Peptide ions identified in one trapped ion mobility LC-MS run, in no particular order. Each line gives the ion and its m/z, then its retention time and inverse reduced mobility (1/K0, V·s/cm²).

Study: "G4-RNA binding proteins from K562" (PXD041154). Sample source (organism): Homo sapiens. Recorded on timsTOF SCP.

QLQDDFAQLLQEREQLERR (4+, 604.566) RT 32.1 min; 1/K0 = 0.821
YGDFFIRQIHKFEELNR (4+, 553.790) RT 34.5 min; 1/K0 = 0.816
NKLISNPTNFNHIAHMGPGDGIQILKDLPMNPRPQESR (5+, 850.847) RT 31.7 min; 1/K0 = 1.034
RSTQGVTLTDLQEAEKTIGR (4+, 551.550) RT 27.6 min; 1/K0 = 0.824
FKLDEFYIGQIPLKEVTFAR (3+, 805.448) RT 39.5 min; 1/K0 = 0.953
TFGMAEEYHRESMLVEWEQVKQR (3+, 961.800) RT 28.5 min; 1/K0 = 1.130
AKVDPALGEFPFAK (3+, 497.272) RT 28.6 min; 1/K0 = 0.718
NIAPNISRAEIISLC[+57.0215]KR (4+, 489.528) RT 24.2 min; 1/K0 = 0.780
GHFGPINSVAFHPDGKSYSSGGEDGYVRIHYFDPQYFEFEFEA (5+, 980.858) RT 38.3 min; 1/K0 = 1.044
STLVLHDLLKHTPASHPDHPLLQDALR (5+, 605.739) RT 27.3 min; 1/K0 = 0.905
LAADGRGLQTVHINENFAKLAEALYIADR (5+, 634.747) RT 39.1 min; 1/K0 = 0.880
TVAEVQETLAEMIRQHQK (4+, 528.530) RT 32.8 min; 1/K0 = 0.802
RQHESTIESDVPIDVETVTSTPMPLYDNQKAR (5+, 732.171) RT 29.8 min; 1/K0 = 0.976
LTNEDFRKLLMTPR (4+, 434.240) RT 29.3 min; 1/K0 = 0.754
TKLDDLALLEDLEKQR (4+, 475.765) RT 33.3 min; 1/K0 = 0.749
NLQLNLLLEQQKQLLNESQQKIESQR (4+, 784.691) RT 36.2 min; 1/K0 = 0.991
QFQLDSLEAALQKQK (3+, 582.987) RT 32.5 min; 1/K0 = 0.876
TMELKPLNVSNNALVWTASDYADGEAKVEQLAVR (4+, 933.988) RT 39.1 min; 1/K0 = 1.102
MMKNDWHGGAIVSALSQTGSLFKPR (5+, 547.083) RT 33.7 min; 1/K0 = 0.869
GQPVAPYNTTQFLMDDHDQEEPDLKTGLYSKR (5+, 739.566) RT 27.8 min; 1/K0 = 0.947
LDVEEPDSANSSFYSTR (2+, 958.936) RT 24.1 min; 1/K0 = 1.086
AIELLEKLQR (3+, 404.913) RT 27.1 min; 1/K0 = 0.696
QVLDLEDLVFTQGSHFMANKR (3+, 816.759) RT 39.8 min; 1/K0 = 1.031
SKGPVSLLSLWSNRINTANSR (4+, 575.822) RT 33.6 min; 1/K0 = 0.851
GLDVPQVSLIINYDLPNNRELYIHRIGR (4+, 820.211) RT 36.4 min; 1/K0 = 0.996
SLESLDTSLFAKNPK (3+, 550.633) RT 28.2 min; 1/K0 = 0.847
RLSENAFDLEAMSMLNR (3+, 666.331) RT 35.5 min; 1/K0 = 0.913
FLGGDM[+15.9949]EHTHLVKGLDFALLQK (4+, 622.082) RT 30.1 min; 1/K0 = 0.922
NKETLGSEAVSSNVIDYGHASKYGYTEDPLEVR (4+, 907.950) RT 26.8 min; 1/K0 = 1.077
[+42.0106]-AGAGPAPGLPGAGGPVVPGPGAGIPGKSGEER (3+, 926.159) RT 27.9 min; 1/K0 = 1.023
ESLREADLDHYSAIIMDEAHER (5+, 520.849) RT 30.2 min; 1/K0 = 0.833
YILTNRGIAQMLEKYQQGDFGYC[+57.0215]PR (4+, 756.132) RT 38.0 min; 1/K0 = 0.967
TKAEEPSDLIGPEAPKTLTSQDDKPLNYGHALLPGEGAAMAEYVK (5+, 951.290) RT 30.5 min; 1/K0 = 1.121
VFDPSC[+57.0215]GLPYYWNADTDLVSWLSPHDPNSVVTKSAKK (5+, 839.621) RT 42.2 min; 1/K0 = 0.945
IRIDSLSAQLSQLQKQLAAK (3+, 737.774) RT 36.7 min; 1/K0 = 0.986
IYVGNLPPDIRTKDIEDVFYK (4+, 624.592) RT 32.8 min; 1/K0 = 0.875
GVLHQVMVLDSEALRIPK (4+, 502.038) RT 32.9 min; 1/K0 = 0.739
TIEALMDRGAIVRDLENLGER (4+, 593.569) RT 38.3 min; 1/K0 = 0.849
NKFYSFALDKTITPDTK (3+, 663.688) RT 25.3 min; 1/K0 = 0.916
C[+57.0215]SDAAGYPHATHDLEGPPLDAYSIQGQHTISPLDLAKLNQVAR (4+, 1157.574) RT 32.0 min; 1/K0 = 1.223
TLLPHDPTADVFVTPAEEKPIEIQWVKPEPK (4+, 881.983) RT 32.5 min; 1/K0 = 1.078
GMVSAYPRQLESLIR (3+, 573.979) RT 31.2 min; 1/K0 = 0.784
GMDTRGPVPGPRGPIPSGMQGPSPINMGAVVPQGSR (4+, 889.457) RT 28.5 min; 1/K0 = 0.894
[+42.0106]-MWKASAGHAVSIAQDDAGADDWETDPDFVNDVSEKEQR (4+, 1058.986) RT 33.6 min; 1/K0 = 0.964
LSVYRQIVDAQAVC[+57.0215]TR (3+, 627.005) RT 24.9 min; 1/K0 = 0.882
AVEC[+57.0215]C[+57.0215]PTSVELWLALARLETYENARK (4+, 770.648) RT 42.3 min; 1/K0 = 0.963
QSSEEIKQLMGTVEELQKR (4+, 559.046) RT 33.9 min; 1/K0 = 0.836
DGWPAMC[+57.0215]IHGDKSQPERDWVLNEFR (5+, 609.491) RT 33.1 min; 1/K0 = 0.894
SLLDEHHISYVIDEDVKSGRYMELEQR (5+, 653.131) RT 32.3 min; 1/K0 = 0.949
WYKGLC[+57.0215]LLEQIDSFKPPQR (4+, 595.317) RT 37.0 min; 1/K0 = 0.847
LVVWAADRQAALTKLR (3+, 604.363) RT 24.8 min; 1/K0 = 0.892
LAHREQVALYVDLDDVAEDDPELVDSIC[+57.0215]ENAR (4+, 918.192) RT 37.9 min; 1/K0 = 0.901